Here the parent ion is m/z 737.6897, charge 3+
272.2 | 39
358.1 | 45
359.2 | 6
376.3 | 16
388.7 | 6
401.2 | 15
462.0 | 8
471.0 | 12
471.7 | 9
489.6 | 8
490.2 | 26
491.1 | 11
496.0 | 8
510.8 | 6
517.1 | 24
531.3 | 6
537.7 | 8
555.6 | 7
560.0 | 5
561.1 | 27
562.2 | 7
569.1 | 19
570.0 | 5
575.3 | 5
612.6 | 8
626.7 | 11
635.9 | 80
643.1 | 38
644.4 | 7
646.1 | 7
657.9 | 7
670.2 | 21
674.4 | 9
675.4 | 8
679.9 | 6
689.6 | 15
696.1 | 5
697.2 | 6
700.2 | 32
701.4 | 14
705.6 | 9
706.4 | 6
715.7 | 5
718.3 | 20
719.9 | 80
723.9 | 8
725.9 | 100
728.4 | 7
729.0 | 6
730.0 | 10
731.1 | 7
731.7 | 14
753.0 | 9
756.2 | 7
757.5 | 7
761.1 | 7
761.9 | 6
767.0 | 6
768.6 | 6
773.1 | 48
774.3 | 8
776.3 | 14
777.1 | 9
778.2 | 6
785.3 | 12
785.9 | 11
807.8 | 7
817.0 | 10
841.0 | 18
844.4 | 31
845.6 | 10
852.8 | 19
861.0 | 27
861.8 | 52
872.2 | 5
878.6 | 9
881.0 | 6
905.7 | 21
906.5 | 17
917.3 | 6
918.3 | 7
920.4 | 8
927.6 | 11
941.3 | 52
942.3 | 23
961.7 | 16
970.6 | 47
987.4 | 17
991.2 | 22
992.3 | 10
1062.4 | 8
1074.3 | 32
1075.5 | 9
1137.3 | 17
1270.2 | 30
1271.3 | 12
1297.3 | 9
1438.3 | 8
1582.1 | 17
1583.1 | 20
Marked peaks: y2 = 272.2, y3 = 401.2, y6 = 773.1, y7 = 872.2, y8 = 987.4, y9 = 1074.3, y9(2+) = 537.7, y11(2+) = 635.9, y15(2+) = 785.3, y17(2+) = 878.6, y18(2+) = 927.6, b1 = 358.1, b4 = 643.1, b5 = 700.2, b8 = 941.3, b10 = 1137.3, b10(2+) = 569.1, b11(2+) = 612.6, b13(2+) = 719.9, b16(2+) = 905.7, b17(2+) = 970.6, y18-H2O(2+) = 918.3, b9-H2O(2+) = 510.8, b12(2+) or y12-H2O(2+) = 670.2, parent-H2O(3+) = 731.7, b1+i = 359.2, b5+i = 701.4, y6+i = 774.3, b8+i = 942.3
Suggested sequence: (tmt)-QPGMGPGSPVSDVDQEEPR
ID confidence: 0.99
Modified residues: a TMT 6/10/11-plex tag on the N-terminus | Calculated mass: 2210.0477 Da | Precursor error: -0.2 ppm | Backbone bonds with an ion: 11 of 18 | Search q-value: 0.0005 | Taxon: Mus musculus | Residues whose order the peaks leave open: G3-M4, P6-S8, P9-V10, D14-E16, P18-R19

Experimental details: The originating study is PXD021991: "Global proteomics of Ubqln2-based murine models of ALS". Species listed for the study: Homo sapiens and Mus musculus. The sample: material: hippocampus; tmt channels: Ubqln2 knockout and wild type littermates mixed; method: TMT10-plex SPS-MS3, Orbitrap Fusion; fraction: 6. Proteins were cut into peptides with trypsin. Fragmentation by CID. MS2 resolution: low (0.5 m/z tolerance).